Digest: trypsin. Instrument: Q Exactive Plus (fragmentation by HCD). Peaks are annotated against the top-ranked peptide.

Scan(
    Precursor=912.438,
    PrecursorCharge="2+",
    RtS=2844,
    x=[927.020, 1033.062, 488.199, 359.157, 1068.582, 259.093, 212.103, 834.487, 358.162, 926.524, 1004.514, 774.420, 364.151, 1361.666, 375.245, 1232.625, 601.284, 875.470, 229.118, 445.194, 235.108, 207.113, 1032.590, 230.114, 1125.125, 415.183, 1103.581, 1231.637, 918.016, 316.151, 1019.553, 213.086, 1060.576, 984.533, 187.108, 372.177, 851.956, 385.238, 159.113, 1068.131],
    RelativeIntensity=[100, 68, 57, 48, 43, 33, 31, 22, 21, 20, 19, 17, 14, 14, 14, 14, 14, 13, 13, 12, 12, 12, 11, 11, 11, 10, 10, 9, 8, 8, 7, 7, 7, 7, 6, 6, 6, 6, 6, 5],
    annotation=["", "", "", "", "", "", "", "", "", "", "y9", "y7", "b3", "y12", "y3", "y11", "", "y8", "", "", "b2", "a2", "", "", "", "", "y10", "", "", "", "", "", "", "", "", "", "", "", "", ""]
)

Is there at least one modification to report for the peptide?
Yes. Modification list: a heavy SILAC label on R16.

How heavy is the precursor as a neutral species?
It comes to 1822.861 Da, via (m/z − 1.00728) × 2.

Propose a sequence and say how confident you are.
SFEVEEVETPNSTPPR[+6.0201]
Conf.: almost certain, 99%